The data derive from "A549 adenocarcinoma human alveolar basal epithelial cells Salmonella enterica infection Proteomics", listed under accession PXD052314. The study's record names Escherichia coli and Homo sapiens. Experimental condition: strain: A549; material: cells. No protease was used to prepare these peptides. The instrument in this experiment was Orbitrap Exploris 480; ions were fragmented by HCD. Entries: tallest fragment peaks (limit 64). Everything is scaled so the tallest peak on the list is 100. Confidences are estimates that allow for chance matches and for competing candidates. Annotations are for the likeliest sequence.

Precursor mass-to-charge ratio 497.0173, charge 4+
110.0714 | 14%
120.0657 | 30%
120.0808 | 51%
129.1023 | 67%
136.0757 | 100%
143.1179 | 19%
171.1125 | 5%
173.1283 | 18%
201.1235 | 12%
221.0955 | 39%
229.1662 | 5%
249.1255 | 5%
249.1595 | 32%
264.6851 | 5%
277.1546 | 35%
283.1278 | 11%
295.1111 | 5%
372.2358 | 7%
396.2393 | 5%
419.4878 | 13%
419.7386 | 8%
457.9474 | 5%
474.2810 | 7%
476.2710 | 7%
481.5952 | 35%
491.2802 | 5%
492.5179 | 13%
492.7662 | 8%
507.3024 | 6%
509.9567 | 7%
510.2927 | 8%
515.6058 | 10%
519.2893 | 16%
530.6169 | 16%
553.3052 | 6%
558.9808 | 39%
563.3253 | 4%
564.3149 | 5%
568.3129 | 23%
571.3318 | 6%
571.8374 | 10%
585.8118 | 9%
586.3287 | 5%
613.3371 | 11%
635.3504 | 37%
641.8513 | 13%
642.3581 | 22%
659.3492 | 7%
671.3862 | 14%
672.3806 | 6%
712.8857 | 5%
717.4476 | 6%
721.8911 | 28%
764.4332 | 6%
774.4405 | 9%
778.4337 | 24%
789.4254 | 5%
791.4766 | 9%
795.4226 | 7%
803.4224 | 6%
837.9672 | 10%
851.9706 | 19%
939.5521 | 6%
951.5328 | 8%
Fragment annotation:
  120.0657 y_1
  283.1278 y_2
  585.8118 y_9(2+)
  372.2358 b_3
  671.3862 b_6
  721.8911 b_13(2+)
  481.5952 b_13(3+)
  778.4337 b_14(2+)
  519.2893 b_14(3+)
  851.9706 b_15(2+)
  568.3129 b_15(3+)
  712.8857 b_13-18(2+)
  492.5179 precursor-18(4+)
  492.7662 precursor-17(4+)
  120.0808 F immonium
  136.0757 Y immonium
Leading candidate: RSKIADGSVKREDIFYT [fairly confident]
Modified residues: none; Calculated monoisotopic mass: 1984.0378 Da; Explained intensity: 40%; Bonds covered: 7 of 16; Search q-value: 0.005; Order not fixed by the main ion series: R1-K3, I4-D6, G7-S8, V9-D13